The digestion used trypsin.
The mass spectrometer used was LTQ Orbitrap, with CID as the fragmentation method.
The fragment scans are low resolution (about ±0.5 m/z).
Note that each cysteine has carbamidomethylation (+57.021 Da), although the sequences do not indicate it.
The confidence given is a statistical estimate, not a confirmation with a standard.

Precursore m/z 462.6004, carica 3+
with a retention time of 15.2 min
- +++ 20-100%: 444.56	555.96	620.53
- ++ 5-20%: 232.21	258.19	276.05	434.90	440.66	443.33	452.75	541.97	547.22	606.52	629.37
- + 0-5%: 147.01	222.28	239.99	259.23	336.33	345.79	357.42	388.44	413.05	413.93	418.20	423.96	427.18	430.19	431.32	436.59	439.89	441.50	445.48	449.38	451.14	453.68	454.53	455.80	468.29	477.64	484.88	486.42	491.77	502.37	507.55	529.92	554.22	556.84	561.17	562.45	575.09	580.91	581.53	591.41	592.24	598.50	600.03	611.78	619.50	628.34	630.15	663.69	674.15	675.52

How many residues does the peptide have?
11 amino acid residues.

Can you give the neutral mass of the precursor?
Result 1384.779 Da; calc: (m/z − 1.00728) × 3.

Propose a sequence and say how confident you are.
{"RTVQLNRLEEK": "very high, 99%"}

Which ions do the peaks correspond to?
258.19  b2
276.05  y2
555.96  b9++
606.52  y10-H2O++
620.53  b10++